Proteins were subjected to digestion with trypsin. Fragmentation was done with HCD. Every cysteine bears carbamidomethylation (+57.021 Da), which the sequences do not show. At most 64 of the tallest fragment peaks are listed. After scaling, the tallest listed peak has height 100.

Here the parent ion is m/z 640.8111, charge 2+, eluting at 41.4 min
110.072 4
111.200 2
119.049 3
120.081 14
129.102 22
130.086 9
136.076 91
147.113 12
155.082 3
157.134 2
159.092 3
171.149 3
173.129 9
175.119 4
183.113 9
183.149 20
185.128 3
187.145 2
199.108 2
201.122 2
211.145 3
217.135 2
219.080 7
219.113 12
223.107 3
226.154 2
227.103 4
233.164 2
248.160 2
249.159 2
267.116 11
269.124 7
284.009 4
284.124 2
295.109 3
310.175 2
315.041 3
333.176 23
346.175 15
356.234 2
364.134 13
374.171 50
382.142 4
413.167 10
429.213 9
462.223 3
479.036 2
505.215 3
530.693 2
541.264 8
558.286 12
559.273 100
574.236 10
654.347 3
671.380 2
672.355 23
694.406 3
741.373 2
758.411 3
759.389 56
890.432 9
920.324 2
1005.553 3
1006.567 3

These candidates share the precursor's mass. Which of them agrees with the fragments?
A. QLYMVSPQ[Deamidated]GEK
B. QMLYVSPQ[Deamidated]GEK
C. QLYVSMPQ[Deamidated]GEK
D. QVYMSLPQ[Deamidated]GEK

D: QVYMSLPQ[Deamidated]GEK. The counts of b and y ions that match are 4 for A, 4 for B, 4 for C and 7 for D.

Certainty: high
Assigned peaks: y1-H2O at 129.102 | y1-NH3 at 130.086 | Y immonium at 136.076 | y1 at 147.113 | internal SL-CO at 173.129 | internal SL-H2O at 183.113 | internal LP-CO at 183.149 | internal PQ[Deamidated]-CO at 199.108 | internal SL at 201.122 | internal LP at 211.145 | internal MS at 219.080 | internal PQ[Deamidated] at 227.103 | internal YM-CO at 267.116 | internal PQ[Deamidated]G at 284.124 | internal YM at 295.109 | y3 at 333.176 | internal YMS-H2O at 364.134 | b3-NH3 at 374.171 | internal YMS at 382.142 | internal PQ[Deamidated]GE at 413.167 | y4 at 462.223 | b4-NH3 at 505.215 | y5-H2O at 541.264 | y5 at 559.273 | y6-H2O at 654.347 | y6 at 672.355 | y7-H2O at 741.373 | y7 at 759.389 | y8 at 890.432